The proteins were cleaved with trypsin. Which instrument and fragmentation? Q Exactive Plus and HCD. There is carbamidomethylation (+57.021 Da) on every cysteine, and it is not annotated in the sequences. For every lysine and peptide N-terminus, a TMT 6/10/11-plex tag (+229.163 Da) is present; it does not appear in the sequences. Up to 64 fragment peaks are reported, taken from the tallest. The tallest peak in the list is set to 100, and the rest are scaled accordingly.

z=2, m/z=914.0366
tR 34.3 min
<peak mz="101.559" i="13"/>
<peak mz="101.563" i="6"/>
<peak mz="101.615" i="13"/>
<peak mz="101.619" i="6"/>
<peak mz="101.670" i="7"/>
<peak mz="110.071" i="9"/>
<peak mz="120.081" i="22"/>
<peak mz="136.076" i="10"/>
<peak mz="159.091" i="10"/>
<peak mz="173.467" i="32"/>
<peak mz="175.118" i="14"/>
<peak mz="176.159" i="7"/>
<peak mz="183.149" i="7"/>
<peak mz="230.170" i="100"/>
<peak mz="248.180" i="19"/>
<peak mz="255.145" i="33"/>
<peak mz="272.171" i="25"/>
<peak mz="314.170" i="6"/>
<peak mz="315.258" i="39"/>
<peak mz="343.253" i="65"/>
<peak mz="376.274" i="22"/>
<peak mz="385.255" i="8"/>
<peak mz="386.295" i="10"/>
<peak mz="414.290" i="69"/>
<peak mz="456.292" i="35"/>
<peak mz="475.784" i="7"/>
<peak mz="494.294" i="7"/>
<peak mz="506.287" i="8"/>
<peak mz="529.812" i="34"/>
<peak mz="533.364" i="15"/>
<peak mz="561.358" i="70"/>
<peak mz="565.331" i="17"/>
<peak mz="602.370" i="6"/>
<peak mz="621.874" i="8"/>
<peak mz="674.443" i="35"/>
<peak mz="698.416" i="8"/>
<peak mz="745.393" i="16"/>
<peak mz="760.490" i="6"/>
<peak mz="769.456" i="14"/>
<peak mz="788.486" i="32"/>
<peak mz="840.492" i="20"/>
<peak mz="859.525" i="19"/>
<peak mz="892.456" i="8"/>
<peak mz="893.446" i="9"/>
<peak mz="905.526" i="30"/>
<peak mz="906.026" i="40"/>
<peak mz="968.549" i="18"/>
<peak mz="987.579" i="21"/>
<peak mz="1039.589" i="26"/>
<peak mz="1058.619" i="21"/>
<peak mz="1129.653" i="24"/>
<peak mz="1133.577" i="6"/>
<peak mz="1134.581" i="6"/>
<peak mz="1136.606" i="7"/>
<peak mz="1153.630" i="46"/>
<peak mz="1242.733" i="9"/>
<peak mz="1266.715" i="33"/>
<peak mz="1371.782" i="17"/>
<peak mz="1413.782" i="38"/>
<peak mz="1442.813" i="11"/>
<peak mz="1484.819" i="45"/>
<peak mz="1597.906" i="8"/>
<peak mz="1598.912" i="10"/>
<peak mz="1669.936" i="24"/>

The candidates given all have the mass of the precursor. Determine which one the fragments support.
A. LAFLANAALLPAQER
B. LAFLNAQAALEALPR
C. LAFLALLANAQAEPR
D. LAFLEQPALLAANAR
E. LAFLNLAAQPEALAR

Chosen: B (LAFLNAQAALEALPR). Ion matches (b and y): 11 for A, 25 for B, 10 for C, 9 for D and 11 for E.

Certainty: confident
Marked peaks:
mz,ion
175.118,y1
272.171,y2
385.255,y3
456.292,y4
698.416,y6
769.456,y7
840.492,y8
968.549,y9
1039.589,y10
1153.630,y11
1266.715,y12
1413.782,y13
1484.819,y14
343.253,b1
414.290,b2
561.358,b3
674.443,b4
788.486,b5
859.525,b6
987.579,b7
1058.619,b8
1129.653,b9
1242.733,b10
1371.782,b11
1442.813,b12
255.145,y2-NH3
1136.606,y11-NH3
315.258,a1
386.295,a2
533.364,a3
760.490,a5
905.526,precursor-NH3 2+
314.170,internal ALE
120.081,F immonium
230.170,whole tag
906.026,precursor-NH3 2+ isotope